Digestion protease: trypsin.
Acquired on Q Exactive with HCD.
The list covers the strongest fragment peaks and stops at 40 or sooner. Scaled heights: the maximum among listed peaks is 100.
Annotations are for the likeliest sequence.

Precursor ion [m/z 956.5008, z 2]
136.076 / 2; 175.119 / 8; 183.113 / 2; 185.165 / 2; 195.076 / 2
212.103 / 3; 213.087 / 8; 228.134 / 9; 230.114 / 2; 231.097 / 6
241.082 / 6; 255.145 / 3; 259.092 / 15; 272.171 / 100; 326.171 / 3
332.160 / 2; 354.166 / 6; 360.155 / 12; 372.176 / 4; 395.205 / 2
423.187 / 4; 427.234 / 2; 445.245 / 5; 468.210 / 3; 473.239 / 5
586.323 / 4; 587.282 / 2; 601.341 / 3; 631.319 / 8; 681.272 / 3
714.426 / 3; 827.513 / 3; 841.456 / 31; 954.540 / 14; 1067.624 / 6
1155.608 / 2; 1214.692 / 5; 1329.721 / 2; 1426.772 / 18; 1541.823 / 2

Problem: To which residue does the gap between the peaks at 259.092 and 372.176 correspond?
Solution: Gap: 113.084 | Match: leucine or isoleucine (L/I) | Residue mass: 113.084

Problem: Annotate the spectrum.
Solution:
175.12  y1+ +R
272.17  y2+ +P
631.32  y5+ +PFD
841.46  y7+ +PL
954.54  y8+ +L
1067.62  y9+ +I
1214.69  y10+ +F
1329.72  y11+ +D
1426.77  y12+ +P
259.09  b2+ +EE
372.18  b3+ +L
255.15  y2-NH3+
241.08  b2-H2O+
354.17  b3-H2O+
468.21  b4-H2O+
681.27  b6-NH3+
231.10  a2+
212.10  int NP
213.09  int PD
228.13  int LN
360.16  int PDF
473.24  int PDFI
586.32  int PDFIL

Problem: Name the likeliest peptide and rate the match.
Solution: EELNPDFILPLPFDPR
Assignment confidence: near certain

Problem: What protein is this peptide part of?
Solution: Malic protein NAD-binding protein (Cthe_0344, A3DCA3, Acetivibrio thermocellus), residues 354 to 369.